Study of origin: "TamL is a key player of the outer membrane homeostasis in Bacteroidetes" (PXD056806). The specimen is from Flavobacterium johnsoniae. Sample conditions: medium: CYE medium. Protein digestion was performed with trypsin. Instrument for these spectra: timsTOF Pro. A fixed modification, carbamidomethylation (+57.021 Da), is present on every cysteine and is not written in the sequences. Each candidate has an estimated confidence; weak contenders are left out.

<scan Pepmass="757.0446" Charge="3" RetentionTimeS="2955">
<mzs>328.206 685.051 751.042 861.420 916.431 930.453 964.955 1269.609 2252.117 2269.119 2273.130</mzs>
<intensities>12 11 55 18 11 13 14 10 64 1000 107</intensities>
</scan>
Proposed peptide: LLNVKDN[Deamidated]TTGVDHTWNGVER
Match confidence: weak, 45%
Alternative assignments: LLN[Deamidated]VKDNTTGVDHTWNGVER, very weak, 5%
Neutral mass: 2268.112 Da
What each peak is, taking the likeliest candidate:
861.420  y7+
1269.609  y11+
964.955  y17++
751.042  parent-H2O+++
2269.119  parent+